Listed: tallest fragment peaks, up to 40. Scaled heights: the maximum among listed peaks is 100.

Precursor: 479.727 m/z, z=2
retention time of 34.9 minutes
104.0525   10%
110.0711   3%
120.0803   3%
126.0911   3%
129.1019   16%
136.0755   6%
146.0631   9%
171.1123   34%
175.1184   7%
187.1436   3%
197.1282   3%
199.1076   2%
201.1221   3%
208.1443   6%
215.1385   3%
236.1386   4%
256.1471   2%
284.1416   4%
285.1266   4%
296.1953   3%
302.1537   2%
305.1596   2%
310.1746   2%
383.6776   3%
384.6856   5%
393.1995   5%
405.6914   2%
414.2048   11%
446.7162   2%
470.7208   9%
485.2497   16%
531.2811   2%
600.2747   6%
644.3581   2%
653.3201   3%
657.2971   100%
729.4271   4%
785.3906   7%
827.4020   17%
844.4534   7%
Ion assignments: 175.12: y1 +R | 485.25: y3 +YF | 600.27: y4 +D | 657.30: y5 +G | 785.39: y6 +K | 393.20: y6^2+ | 302.15: b2 +(ac)-MK | 305.16: y2-NH3 | 384.69: y6-NH3^2+ | 284.14: b2-H2O | 285.13: b2-NH3 | 146.06: a1 | 470.72: prec-H2O^2+ | 104.05: Imm-M | 120.08: Imm-F | 136.08: Imm-Y
Candidates:
1) (ac)-MKGDYFR (confidence 98%)
Modifications: acetylation on the N-terminus
Neutral mass: 957.439 Da
Order taken from the database: Y5-F6

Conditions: The sample comes from Homo sapiens. Digestion enzyme: trypsin. The fragments were produced by HCD.